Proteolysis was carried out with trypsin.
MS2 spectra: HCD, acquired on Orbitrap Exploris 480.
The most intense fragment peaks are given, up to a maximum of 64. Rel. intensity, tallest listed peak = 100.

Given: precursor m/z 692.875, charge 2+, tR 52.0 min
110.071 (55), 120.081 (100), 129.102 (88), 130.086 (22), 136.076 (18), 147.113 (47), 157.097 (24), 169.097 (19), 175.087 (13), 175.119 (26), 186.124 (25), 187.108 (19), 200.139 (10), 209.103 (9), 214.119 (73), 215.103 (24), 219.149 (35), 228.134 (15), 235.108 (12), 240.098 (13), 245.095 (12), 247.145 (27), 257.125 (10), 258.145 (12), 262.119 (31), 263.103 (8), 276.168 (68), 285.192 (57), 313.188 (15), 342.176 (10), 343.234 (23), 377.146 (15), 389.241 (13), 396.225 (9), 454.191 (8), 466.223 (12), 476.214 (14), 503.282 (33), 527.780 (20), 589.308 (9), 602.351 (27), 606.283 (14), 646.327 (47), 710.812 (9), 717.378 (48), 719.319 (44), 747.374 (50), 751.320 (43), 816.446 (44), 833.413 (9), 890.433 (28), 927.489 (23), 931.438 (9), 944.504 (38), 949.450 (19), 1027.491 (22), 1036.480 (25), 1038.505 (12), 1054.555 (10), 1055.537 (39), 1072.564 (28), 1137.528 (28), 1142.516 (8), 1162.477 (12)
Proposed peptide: VGGVQQVDVNLEK (confidence 0.99)
Elemental formula: C59H101N17O21
Share of listed intensity explained: 40%
Backbone bonds with an ion: 10 of 12
Neutral mass: 1383.735 Da
Order not shown by the fragments: V1-G2, L11-E12
Annotation: a2 (129.10), b3 (214.12), a4 (285.19), y6 (717.38), y1 (147.11), y7 (816.45), y9-NH3 (1055.54), y8 (944.50), y4 (503.28), y9 (1072.56), y5 (602.35), a3 (186.12), b2 (157.10), y1-NH3 (130.09), y9-H2O++ (527.78), b4 (313.19), y3 (389.24), y2-H2O (258.15), y9-H2O (1054.56), internal-GGVQ (342.18)
Likely interfering peptide: VDFNVPM(ox)DDHGNITNDTR, 3+, precursor 692.64. Ions: y1 (175.12), b2 (215.10), y2 (276.17), b4 (476.21), y5 (606.28), y7 (833.41), y8 (890.43), y9 (1027.49), y10 (1142.52)